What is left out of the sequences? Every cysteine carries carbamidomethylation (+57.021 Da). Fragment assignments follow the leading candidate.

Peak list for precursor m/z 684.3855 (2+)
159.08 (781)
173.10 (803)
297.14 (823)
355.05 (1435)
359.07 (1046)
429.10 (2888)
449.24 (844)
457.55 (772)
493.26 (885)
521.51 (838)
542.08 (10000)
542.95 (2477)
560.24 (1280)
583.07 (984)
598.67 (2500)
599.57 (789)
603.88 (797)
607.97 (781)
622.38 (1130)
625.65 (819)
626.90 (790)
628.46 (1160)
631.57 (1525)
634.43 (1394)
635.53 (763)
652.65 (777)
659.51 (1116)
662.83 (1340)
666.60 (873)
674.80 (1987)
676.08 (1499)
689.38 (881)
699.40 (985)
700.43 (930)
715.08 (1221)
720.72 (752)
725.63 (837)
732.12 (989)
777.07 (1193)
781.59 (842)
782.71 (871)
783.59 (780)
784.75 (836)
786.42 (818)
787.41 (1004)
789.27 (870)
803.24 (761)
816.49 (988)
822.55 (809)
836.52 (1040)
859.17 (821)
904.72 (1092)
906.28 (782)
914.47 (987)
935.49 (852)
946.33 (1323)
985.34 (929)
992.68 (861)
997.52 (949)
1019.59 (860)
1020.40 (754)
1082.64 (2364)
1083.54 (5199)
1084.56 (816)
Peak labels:
y3 +DPK 359.07
y6 +LRA 699.40
y10 1082.64
y10 2+ 542.08
Leading candidate: VADLQAALRADPK
Chance of being right: 45%
Observed mass: 1366.756 Da

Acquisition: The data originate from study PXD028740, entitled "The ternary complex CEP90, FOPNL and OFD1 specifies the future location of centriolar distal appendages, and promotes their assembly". Organism: Homo sapiens. BioID proximity labelling with FOPNL as bait was used to find proteins near the centrosomal pool of FOPNL in human cells. Centrosome-nucleus complexes from Flp-In HEK293 cells expressing myc-BirA-FOPNL or myc-BirA alone were purified on streptavidin and analysed by label-free LC-MS/MS, with 2 and 3 replicates respectively. Conditions of this sample: strain: HEK293 Flp-In T-REx; material: centrosome-nucleus complexes; extract: streptavidin pull-down (BioID). Protease used: trypsin. For these measurements the instrument was Orbitrap Fusion and fragmentation was done by CID. Fragments were measured at unit resolution, so match them within 0.5 m/z.